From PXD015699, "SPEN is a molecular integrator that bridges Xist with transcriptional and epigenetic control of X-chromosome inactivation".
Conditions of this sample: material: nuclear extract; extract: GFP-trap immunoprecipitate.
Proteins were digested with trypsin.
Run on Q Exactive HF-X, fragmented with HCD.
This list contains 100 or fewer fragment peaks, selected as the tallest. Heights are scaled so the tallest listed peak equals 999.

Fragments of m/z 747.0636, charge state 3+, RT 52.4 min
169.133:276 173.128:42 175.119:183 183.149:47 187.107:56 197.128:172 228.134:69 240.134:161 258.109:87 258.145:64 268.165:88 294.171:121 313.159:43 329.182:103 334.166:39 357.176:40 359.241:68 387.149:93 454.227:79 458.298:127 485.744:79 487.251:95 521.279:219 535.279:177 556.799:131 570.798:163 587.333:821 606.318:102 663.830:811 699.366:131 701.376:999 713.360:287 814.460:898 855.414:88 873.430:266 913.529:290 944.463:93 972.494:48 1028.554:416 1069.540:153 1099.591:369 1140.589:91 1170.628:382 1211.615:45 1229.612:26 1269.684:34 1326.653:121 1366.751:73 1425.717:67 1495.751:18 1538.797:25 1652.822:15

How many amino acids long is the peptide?
Residues: 21.

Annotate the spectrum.
y1 at 175.119, y3 at 359.241, y5 at 587.333, y5++ at 294.171, y6 at 701.376, y7 at 814.460, y8 at 913.529, y9 at 1028.554, y10 at 1099.591, y11 at 1170.628, y13 at 1366.751, b2 at 258.145, b3 at 329.182, b5 at 487.251, b8 at 873.430, b9++ at 485.744, b10++ at 535.279, b11 at 1140.589, b11++ at 570.798, b12 at 1211.615, b12++ at 606.318, b13 at 1326.653, b13++ at 663.830, b14 at 1425.717, b14++ at 713.360, b15 at 1538.797, b2-H2O at 240.134, b8-H2O at 855.414, int PV-CO at 169.133, int PV at 197.128, int IN at 228.134, int EAG at 258.109, int PVA at 268.165, int VAAD at 357.176, int PVAAD at 454.227

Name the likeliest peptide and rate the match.
  KEAGTKEEPVAADVINPMALR (0.99)

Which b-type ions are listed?
b2, b3, b5, b8, b9, b10, b11, b12, b13, b14 and b15.